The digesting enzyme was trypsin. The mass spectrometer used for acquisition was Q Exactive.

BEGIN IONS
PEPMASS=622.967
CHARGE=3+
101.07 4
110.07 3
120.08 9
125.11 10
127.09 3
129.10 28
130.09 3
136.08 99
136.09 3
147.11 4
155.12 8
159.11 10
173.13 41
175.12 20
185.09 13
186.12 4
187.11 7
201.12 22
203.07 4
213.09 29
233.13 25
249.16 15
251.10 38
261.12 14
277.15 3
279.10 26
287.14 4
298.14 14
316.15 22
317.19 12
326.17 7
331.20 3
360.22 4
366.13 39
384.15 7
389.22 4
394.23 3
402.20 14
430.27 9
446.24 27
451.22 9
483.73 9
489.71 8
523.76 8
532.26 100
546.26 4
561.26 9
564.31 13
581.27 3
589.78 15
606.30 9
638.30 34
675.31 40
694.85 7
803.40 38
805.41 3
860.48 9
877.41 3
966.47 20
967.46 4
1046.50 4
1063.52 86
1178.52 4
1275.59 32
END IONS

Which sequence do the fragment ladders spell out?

Precursor record: m/z 622.967 | charge 3+ | neutral mass 1865.879 Da.

Reading from the C-terminal end, the y series starts at water plus a proton (19.018):
y1 175.12: +156.10 = R
y3 317.19: +142.07 = maybe A + A
y4 446.24: +129.05 = E
y5 561.26: +115.02 = D
y6 675.31: +114.05 = N
y7 803.40: +128.09 = K
y8 966.47: +163.07 = Y
y9 1063.52: +97.05 = P
y11 1275.59: +212.07 = a gap (could be D + P, in either order)
From: last y ion; to: whole peptide (MH+); difference: 591.30 = a gap, not read here

For the b series, read from the N-terminus and start from a proton (1.007):
b2 201.12: +200.11 = a gap (could be L/I + S, or T + V, in either order)
b3 316.15: +115.03 = D

Given the precursor mass, the b ion at 316.15 and the y ion at 1275.59 break bonds that are 276.15 apart: a gap (could be L/I + Y, in either order)

Together the steps give [200.11 Da]D[276.15 Da][212.07 Da]PYKNDE[142.07 Da]R, with each open stretch written as its mass.

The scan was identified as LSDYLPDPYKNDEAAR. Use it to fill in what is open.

The gap of 200.11 is LS, calculated 200.116.
The gap of 276.15 is YL, calculated 276.147.
The gap of 212.07 is PD, calculated 212.080.
The gap of 142.07 is AA, calculated 142.074.
Calculated mass 1865.880 Da; observed 1865.879 Da.

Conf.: near certain, 99%
What each peak is: 175.12 -> y1, 317.19 -> y3, 446.24 -> y4, 561.26 -> y5, 675.31 -> y6, 803.40 -> y7, 402.20 -> y7^2+, 966.47 -> y8, 483.73 -> y8^2+, 1063.52 -> y9, 532.26 -> y9^2+, 589.78 -> y10^2+, 1275.59 -> y11, 638.30 -> y11^2+, 694.85 -> y12^2+, 877.41 -> y15^2+, 201.12 -> b2, 316.15 -> b3, 523.76 -> y9-17^2+, 581.27 -> y10-17^2+, 298.14 -> b3-18, 173.13 -> a2, 185.09 -> PD-28 internal, 203.07 -> SD internal, 213.09 -> PD internal, 233.13 -> PY-28 internal, 249.16 -> YL-28 internal, 251.10 -> DY-28 internal, 261.12 -> PY internal, 277.15 -> YL internal, 279.10 -> DY internal, 326.17 -> LPD internal, 366.13 -> SDY internal, 389.22 -> PYK internal, 136.08 -> immonium Y